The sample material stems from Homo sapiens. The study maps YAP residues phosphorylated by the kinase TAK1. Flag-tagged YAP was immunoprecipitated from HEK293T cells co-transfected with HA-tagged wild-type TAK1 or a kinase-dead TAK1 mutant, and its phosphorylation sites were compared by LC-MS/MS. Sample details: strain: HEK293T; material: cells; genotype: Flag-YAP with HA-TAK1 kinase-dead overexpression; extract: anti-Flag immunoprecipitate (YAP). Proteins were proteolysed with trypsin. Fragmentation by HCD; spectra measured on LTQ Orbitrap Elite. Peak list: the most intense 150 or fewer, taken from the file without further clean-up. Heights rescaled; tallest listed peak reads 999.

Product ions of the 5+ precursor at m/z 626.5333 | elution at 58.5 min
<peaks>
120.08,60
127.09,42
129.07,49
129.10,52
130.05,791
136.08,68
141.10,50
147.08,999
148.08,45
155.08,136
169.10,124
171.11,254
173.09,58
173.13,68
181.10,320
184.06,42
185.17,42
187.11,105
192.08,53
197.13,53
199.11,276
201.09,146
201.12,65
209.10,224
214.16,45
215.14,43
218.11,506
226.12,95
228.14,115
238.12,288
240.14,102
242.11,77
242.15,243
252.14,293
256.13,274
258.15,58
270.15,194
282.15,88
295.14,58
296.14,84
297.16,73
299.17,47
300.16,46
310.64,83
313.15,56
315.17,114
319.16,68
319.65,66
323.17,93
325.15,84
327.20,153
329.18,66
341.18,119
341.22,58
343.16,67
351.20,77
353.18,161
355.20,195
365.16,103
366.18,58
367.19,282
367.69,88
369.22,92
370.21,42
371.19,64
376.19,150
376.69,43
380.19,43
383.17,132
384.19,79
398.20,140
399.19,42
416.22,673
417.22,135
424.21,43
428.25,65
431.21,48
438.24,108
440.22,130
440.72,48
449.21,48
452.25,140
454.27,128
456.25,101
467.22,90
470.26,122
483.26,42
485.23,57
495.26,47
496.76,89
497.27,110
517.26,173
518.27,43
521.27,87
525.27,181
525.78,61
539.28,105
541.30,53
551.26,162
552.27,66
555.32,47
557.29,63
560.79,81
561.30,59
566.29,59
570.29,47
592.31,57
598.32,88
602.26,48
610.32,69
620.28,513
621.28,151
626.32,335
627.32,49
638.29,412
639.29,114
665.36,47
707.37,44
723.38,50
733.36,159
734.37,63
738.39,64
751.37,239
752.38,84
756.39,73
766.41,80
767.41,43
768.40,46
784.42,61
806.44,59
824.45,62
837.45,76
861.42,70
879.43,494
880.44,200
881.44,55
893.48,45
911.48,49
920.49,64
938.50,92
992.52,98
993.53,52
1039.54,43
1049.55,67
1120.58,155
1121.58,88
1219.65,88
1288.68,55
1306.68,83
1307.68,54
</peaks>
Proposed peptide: AHSSPASLQLGAVSPGTLTPTGVVSGPAATPTAQ - firm
Modifications: none | Formula: C135H222N38O47 | Monoisotopic mass: 3127.6150 Da | Bonds covered: 18 of 33 | Organism: Homo sapiens | Order taken from the database: A1-H2, P5-A6, P15-G26, P27-A29
Ion assignments: 147.08 = y1, 130.05 = y1-NH3, 416.22 = y4, 620.28 = b7-H2O, 218.11 = y2, 879.43 = b9, 638.29 = b7, 181.10 = TP-H2O internal, 252.14 = ATP-H2O internal, 238.12 = SPA-H2O internal, 367.19 = b8-H2O^2+, 199.11 = TP internal, 256.13 = SPA internal, 171.11 = LG internal, 242.15 = LQ internal, 751.37 = b8, 209.10 = b2, 880.44 = b9 iso1, 355.20 = AVSP internal, 270.15 = ATP internal, 525.27 = b11^2+, 517.26 = y5, 551.26 = b6, 733.36 = b8-H2O, 1120.58 = b12, 621.28 = b7-H2O iso1, 376.19 = b8^2+, 201.09 = y2-NH3, 398.20 = y4-H2O, 155.08 = PG internal, 417.22 = y4 iso1, 383.17 = b4, 440.22 = b9^2+, 454.27 = PTGVV internal, 169.10 = PA internal, 470.26 = PGTLT internal, 341.18 = VSPG internal, 228.14 = GAV internal, 639.29 = b7 iso1, 315.17 = GAVS internal, 497.27 = PASLQ internal, 438.24 = PAATP internal, 539.28 = PAATPT internal, 187.11 = VS internal, 365.16 = b4-H2O, 240.14 = PAA internal, 992.52 = b10, 226.12 = GPA internal, 369.22 = PASL internal, 496.76 = b10^2+, 1121.58 = b12 iso1, 367.69 = b8-H2O^2+ iso1, 282.15 = TPT-H2O internal, 1219.65 = b13, 296.14 = b3, 752.38 = b8 iso1, 310.64 = b7-H2O^2+, 1306.68 = b14, 560.79 = b12^2+, 242.11 = SPG internal, 756.39 = y8, 861.42 = b9-H2O, 173.13 = SL-CO internal, 319.16 = y3, 343.16 = SSPA internal, 1049.55 = b11, 319.65 = b7^2+, 329.18 = SLQ internal, 201.12 = SL internal, 371.19 = ATPT internal, 734.37 = b8-H2O iso1, 525.78 = b11^2+ iso1, 561.30 = b12^2+ iso1, 341.22 = LGAV internal, 258.15 = AVS internal, 173.09 = AT internal, 313.15 = SGPA internal, 881.44 = b9 iso2, 1288.68 = b14-H2O, 1307.68 = b14 iso1, 541.30 = PTGVVS internal, 197.13 = TL-H2O internal, 993.53 = b10 iso1, 723.38 = a8, 141.10 = PA-CO internal, 129.07 = y1-H2O, 440.72 = b9^2+ iso1, 431.21 = b9-H2O^2+, 299.17 = QLG internal, 570.29 = y6-H2O, 300.16 = TPT internal, 214.16 = LQ-CO internal, 148.08 = y1 iso1, 215.14 = TL internal, 376.69 = b8^2+ iso1, 518.27 = y5 iso1, 399.19 = y4-NH3, 127.09 = PG-CO internal, 370.21 = QLGA internal